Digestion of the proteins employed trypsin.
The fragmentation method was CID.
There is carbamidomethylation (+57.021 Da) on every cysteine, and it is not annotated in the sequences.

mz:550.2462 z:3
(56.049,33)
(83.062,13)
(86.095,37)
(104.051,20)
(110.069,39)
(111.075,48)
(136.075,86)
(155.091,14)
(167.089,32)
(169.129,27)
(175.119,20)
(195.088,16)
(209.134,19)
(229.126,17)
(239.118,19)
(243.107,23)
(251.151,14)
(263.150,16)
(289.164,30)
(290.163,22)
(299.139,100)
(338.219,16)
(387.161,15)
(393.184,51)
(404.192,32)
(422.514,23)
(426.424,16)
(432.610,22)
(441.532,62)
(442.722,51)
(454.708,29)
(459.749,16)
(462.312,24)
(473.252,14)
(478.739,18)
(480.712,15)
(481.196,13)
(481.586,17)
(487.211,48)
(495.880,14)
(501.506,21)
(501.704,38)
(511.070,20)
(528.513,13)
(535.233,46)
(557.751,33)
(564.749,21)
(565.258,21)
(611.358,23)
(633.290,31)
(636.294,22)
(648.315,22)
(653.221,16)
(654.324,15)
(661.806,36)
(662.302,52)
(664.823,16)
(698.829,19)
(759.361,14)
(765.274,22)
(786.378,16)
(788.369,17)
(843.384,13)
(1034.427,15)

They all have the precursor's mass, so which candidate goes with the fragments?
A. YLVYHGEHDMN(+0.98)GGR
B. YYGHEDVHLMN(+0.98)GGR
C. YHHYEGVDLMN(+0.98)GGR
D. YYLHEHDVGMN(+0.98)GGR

B. How many b and y ions match? 5 for A, 12 for B, 6 for C and 7 for D.

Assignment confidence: 98%
Matched peaks: 175.119: y1, 289.164: y3, 404.192: y4, 535.233: y5, 648.315: y6, 393.184: y7++, 442.722: y8++, 564.749: y10++, 633.290: y11++, 661.806: y12++, 765.274: b6, 557.751: b9++, 387.161: y4-NH3, 299.139: a2, 195.088: GH internal, 251.151: HL internal, 86.095: immonium L/I, 104.051: immonium M, 110.069: immonium H, 136.075: immonium Y, 662.302: y12++ isotope